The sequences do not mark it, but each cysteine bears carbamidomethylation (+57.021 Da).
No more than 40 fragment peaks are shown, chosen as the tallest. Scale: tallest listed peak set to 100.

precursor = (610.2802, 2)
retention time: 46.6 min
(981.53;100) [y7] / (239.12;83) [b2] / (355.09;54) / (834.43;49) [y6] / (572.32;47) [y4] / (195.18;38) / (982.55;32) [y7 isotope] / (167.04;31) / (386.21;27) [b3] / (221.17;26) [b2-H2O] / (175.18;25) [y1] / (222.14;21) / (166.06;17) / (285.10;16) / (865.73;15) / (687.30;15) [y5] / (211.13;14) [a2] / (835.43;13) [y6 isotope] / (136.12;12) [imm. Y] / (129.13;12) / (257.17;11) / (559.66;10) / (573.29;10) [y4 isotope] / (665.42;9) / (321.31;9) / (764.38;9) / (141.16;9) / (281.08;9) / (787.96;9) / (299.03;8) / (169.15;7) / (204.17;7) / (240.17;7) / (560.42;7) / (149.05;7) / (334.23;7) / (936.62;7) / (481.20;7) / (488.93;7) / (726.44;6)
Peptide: THFFDAYYR (99%)
Mods: none | Calculated mass: 1218.5458 Da | Intensity explained: 56% | Cleavages seen: 5 of 8 | Protein's organism: Mycolicibacterium smegmatis | Neutral mass: 1218.546 Da | Order taken from the database: T1-H2, A6-Y8

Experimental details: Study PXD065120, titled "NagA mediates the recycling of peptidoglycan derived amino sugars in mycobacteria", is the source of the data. Origin (species): Mycolicibacterium smegmatis. Sample details: material: whole cells; medium: Middlebrook 7H9; time: mid-exponential phase (OD600 0.8); genotype: wild type. Enzyme: trypsin. Measurements were performed with Orbitrap Fusion as the instrument. Expect fragment mass errors of up to 0.5 m/z.